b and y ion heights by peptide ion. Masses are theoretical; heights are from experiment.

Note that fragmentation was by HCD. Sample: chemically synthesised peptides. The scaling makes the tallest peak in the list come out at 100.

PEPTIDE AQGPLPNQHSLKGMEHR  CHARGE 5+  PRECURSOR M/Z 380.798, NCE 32
156.593 ... 1 = y2++
175.119 ... 44 = y1
200.103 ... 25 = b2
257.124 ... 50 = b3
286.634 ... 2 = y4++
312.178 ... 55 = y2
315.145 ... 8 = y5++
354.177 ... 22 = b4
379.192 ... 21 = y6++
435.734 ... 2 = y7++
441.220 ... 19 = y3
446.223 ... 5 = y11+++
467.261 ... 2 = b5
478.574 ... 23 = y12+++
479.250 ... 17 = y8++
547.780 ... 23 = y9++
572.261 ... 13 = y4
611.809 ... 5 = y10++
629.282 ... 100 = y5
668.831 ... 26 = y11++
717.357 ... 8 = y12++
757.377 ... 35 = y6
870.461 ... 17 = y7
957.493 ... 22 = y8
1094.552 ... 5 = y9

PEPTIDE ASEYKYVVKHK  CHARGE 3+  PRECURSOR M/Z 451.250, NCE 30
147.113 ... 15 = y1
159.076 ... 36 = b2
284.172 ... 40 = y2
288.119 ... 8 = b3
387.237 ... 4 = y6++
412.267 ... 15 = y3
511.335 ... 26 = y4
532.816 ... 46 = y8++
597.338 ... 48 = y9++
610.404 ... 17 = y5
640.854 ... 100 = y10++
742.341 ... 15 = b6
773.467 ... 36 = y6
841.409 ... 8 = b7
901.562 ... 8 = y7

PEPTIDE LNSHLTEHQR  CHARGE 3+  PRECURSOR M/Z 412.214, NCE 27
175.119 ... 21 = y1
220.622 ... 22 = y3++
228.134 ... 19 = b2
303.178 ... 20 = y2
315.166 ... 5 = b3
335.667 ... 5 = y5++
392.209 ... 8 = y6++
440.236 ... 31 = y3
452.225 ... 8 = b4
460.738 ... 77 = y7++
504.254 ... 71 = y8++
561.276 ... 100 = y9++
569.279 ... 19 = y4
670.327 ... 56 = y5
783.411 ... 36 = y6

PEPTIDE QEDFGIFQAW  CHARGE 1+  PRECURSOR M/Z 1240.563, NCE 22
258.108 ... 1 = b2
276.134 ... 14 = y2
373.135 ... 3 = b3
404.193 ... 11 = y3
520.204 ... 5 = b4
551.261 ... 31 = y4
577.225 ... 8 = b5
664.345 ... 8 = y5
690.309 ... 53 = b6
721.367 ... 13 = y6
837.378 ... 41 = b7
868.435 ... 12 = y7
965.436 ... 60 = b8
983.462 ... 11 = y8
1036.473 ... 100 = b9
1112.505 ... 1 = y9

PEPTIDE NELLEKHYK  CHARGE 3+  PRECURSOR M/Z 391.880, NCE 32
147.113 ... 56 = y1
224.121 ... 17 = y3++
244.093 ... 23 = b2
288.169 ... 7 = y4++
310.176 ... 81 = y2
352.690 ... 13 = y5++
409.232 ... 100 = y6++
447.235 ... 91 = y3
465.774 ... 31 = y7++
530.295 ... 7 = y8++
575.330 ... 37 = y4
704.373 ... 54 = y5
817.457 ... 28 = y6

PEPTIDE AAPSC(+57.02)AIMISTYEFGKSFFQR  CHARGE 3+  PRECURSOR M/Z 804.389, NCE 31
143.081 ... 14 = b2
175.119 ... 43 = y1
240.134 ... 11 = b3
303.178 ... 5 = y2
327.166 ... 6 = b4
450.246 ... 12 = y3
508.769 ... 21 = y8++
573.291 ... 9 = y9++
597.314 ... 16 = y4
654.822 ... 15 = y10++
671.318 ... 7 = b7
684.346 ... 54 = y5
705.346 ... 17 = y11++
748.862 ... 65 = y12++
805.404 ... 58 = y13++
812.441 ... 19 = y6
869.463 ... 66 = y7
870.924 ... 100 = y14++
927.466 ... 58 = y15++
962.985 ... 36 = y16++
1016.531 ... 57 = y8
1043.000 ... 49 = y17++
1086.516 ... 50 = y18++
1135.043 ... 21 = y19++
1145.574 ... 43 = y9
1308.637 ... 33 = y10
1409.685 ... 20 = y11
1496.717 ... 61 = y12
1609.801 ... 21 = y13
1740.841 ... 18 = y14
1853.925 ... 4 = y15

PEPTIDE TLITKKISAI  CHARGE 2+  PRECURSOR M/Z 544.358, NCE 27
132.102 ... 9 = y1
203.139 ... 9 = y2
215.139 ... 100 = b2
290.171 ... 5 = y3
328.223 ... 14 = b3
343.234 ... 2 = b6++
380.750 ... 8 = y7++
403.255 ... 1 = y4
429.271 ... 6 = b4
437.292 ... 96 = y8++
443.292 ... 2 = b8++
478.811 ... 10 = b9++
493.834 ... 22 = y9++
531.350 ... 14 = y5
557.366 ... 2 = b5
659.445 ... 22 = y6
685.461 ... 6 = b6
760.493 ... 79 = y7
798.545 ... 12 = b7
873.577 ... 76 = y8
885.577 ... 6 = b8
956.614 ... 4 = b9
986.661 ... 1 = y9

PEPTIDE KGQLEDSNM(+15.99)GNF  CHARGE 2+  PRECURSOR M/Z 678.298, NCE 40
166.086 ... 69 = y1
186.124 ... 31 = b2
280.129 ... 25 = y2
314.182 ... 67 = b3
336.172 ... 3 = b6++
379.688 ... 3 = b7++
427.266 ... 70 = b4
436.709 ... 3 = b8++
510.227 ... 30 = b9++
556.309 ... 56 = b5
671.336 ... 64 = b6
758.368 ... 37 = b7
872.411 ... 100 = b8
1019.446 ... 3 = b9
1076.468 ... 6 = b10

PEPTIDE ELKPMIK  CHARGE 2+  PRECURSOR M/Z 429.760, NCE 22
147.113 ... 65 = y1
243.134 ... 22 = b2
260.197 ... 17 = y2
308.696 ... 11 = y5++
365.238 ... 37 = y6++
371.229 ... 2 = b3
391.237 ... 2 = y3
488.290 ... 100 = y4
599.322 ... 8 = b5
616.385 ... 43 = y5
712.406 ... 19 = b6

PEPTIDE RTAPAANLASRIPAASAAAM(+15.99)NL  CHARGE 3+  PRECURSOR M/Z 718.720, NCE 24
132.102 ... 3 = y1
246.145 ... 24 = y2
393.180 ... 21 = y3
398.227 ... 5 = b8++
433.746 ... 3 = b9++
464.217 ... 10 = y4
535.254 ... 3 = y5
555.312 ... 16 = b11++
568.320 ... 2 = b6
606.292 ... 2 = y6
611.854 ... 53 = b12++
660.381 ... 1 = b13++
682.363 ... 11 = b7
693.324 ... 4 = y7
695.899 ... 19 = b14++
731.418 ... 38 = b15++
764.361 ... 1 = y8
774.934 ... 29 = b16++
795.447 ... 3 = b8
810.452 ... 58 = b17++
845.971 ... 93 = b18++
881.490 ... 100 = b19++
932.451 ... 7 = y10
955.007 ... 69 = b20++
1012.029 ... 6 = b21++
1045.535 ... 2 = y11
1288.668 ... 2 = y13